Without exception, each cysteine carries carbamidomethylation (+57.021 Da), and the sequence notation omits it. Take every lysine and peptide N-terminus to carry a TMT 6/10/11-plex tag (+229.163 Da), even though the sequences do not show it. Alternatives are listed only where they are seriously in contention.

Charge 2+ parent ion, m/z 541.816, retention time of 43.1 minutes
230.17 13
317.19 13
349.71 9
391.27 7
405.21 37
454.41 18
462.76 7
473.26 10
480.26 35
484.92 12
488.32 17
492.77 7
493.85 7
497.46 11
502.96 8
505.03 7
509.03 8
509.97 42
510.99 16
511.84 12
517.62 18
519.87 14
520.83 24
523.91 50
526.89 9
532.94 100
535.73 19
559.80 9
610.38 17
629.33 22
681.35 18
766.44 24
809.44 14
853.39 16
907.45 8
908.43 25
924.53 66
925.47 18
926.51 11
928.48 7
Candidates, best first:
  SHGVAQVR (confidence 99%)
Modifications: only the fixed ones
Chemical formula: C43[13C]4H80N15[15N]O13
Explained intensity: 36%
Precursor neutral mass: 1081.617 Da
Termini: one end was not made by the enzyme
Identified fragments: 532.94 = p-H2O^2, 405.21 = b6^2, 908.43 = b7, 766.44 = y7, 629.33 = y6, 681.35 = b5, 610.38 = b4, 809.44 = b6, 317.19 = b1, 473.26 = y4

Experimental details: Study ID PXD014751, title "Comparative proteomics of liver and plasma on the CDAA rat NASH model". Source species: Rattus norvegicus. Protease for the digest: trypsin. Instrument: Orbitrap Fusion Lumos; fragmentation: CID. Fragment masses are of low resolution, good to about 0.5 m/z.